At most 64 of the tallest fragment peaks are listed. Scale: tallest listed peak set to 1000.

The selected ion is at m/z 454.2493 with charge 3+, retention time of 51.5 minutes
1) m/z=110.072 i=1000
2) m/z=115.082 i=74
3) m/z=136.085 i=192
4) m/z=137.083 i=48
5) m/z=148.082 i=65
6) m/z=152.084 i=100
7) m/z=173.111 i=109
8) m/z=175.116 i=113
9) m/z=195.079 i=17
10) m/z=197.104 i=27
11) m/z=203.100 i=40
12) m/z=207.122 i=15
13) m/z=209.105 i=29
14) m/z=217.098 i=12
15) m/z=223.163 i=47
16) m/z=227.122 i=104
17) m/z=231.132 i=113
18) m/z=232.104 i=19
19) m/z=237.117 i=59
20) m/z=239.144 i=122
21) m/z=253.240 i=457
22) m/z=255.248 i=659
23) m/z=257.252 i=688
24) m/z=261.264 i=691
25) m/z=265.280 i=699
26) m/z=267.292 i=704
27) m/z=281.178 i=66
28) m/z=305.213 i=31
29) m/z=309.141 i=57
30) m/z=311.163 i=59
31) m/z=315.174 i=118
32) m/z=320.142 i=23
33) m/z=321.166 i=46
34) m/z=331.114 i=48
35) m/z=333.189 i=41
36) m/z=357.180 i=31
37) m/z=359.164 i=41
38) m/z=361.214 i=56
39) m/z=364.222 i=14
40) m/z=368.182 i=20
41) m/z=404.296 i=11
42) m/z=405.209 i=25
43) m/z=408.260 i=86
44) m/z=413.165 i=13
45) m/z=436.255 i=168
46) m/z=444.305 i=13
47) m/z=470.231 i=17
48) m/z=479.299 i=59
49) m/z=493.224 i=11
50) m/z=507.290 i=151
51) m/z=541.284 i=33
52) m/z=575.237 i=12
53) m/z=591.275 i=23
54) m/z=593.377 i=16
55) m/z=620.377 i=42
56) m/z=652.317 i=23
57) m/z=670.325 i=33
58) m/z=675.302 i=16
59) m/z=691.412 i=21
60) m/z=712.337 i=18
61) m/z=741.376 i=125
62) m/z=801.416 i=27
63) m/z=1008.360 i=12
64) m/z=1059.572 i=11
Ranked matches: {"[TMTpro]-MALAEAHSAR": "99%"}
Share of listed intensity explained: 25%; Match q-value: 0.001; Neutral mass: 1359.726 Da; Residues whose order the peaks leave open: A6-H7, S8-A9
Assignments: imm(H) 110.072; y1 175.116; tag ion 305.213; y3-H2O 315.174; y3 333.189; a1 408.260; b1 436.255; a2 479.299; b2 507.290; y5 541.284; b3 620.377; y6-H2O 652.317; y6 670.325; b4 691.412

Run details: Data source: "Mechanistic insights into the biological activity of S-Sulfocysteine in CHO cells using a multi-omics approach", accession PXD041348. The material is from Cricetulus griseus. Digestion protease: trypsin. The measurements were made on timsTOF Pro.